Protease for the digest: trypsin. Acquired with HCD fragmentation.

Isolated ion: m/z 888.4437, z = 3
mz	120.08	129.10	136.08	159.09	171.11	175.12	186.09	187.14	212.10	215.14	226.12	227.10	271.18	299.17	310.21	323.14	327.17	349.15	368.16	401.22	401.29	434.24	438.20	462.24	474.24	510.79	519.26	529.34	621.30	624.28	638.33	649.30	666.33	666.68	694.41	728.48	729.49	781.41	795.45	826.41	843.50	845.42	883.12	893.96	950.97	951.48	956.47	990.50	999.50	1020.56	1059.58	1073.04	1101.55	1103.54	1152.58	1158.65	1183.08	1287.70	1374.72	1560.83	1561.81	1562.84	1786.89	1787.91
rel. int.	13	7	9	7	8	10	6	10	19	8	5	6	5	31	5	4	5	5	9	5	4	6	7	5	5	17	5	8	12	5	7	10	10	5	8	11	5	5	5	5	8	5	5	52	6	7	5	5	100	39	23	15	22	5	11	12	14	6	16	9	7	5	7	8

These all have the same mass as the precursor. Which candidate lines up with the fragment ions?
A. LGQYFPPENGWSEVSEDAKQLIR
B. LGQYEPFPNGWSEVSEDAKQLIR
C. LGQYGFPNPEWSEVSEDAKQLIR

Option: C; peptide: LGQYGFPNPEWSEVSEDAKQLIR. Matched b and y ion counts: 15 for A, 15 for B and 23 for C.

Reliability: 99%
Peak labels:
m/z 120.08: imm F
m/z 136.08: imm Y
m/z 159.09: imm W
m/z 171.11: b2
m/z 175.12: y1
m/z 186.09: GQ internal
m/z 212.10: PN internal
m/z 227.10: PE internal
m/z 271.18: a3
m/z 299.17: b3
m/z 349.15: GQY internal
m/z 368.16: YGF internal
m/z 401.29: y3
m/z 434.24: a4
m/z 438.20: PNPE internal
m/z 462.24: b4
m/z 519.26: b5
m/z 529.34: y4
m/z 624.28: PNPEW internal
m/z 638.33: a6
m/z 649.30: b6-NH3
m/z 666.33: b6
m/z 728.48: y6
m/z 843.50: y7
m/z 845.42: y14^2
m/z 893.96: y15^2
m/z 950.97: y16^2
m/z 951.48: y16^2 13C
m/z 956.47: b9-H2O
m/z 990.50: y17-H2O^2
m/z 999.50: y17^2
m/z 1059.58: y9
m/z 1073.04: y18^2
m/z 1101.55: y19^2
m/z 1158.65: y10
m/z 1183.08: y20^2
m/z 1287.70: y11
m/z 1374.72: y12
m/z 1560.83: y13
m/z 1786.89: y15